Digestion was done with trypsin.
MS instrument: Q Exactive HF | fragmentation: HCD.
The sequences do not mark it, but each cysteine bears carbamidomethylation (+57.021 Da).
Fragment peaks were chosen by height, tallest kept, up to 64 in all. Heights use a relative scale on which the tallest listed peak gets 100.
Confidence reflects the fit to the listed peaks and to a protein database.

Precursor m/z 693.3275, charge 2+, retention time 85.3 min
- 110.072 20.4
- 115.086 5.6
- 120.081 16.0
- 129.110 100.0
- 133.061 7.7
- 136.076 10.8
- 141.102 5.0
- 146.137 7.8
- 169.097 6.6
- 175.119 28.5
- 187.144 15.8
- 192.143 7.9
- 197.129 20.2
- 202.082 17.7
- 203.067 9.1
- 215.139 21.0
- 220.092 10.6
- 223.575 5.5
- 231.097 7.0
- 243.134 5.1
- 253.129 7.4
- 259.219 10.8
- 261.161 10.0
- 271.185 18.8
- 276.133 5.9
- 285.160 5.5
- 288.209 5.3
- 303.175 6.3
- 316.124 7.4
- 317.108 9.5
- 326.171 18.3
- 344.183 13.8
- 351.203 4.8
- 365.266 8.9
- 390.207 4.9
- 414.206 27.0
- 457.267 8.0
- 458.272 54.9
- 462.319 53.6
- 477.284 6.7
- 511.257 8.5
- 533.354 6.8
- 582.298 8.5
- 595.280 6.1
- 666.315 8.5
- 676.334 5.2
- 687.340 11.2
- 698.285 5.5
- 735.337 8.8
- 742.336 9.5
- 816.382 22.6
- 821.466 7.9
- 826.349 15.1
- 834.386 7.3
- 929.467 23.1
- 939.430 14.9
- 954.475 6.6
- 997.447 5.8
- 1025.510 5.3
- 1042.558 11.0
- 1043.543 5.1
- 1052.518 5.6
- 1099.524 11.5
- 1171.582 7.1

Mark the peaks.
133.06 -> y1 | 220.09 -> y2 | 595.28 -> b6 | 666.32 -> b7 | 826.35 -> b8 | 939.43 -> b9 | 1052.52 -> b10 | 202.08 -> y2-H2O | 203.07 -> y2-NH3 | 316.12 -> y3-H2O | 317.11 -> y3-NH3 | 110.07 -> immonium H

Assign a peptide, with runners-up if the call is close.
HTLDGAACLLNSN
Assignment confidence: secure

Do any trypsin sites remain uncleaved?
There are none.

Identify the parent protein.
MOB-like protein phocein (MOB4, Q9Y3A3), residues 127 to 139.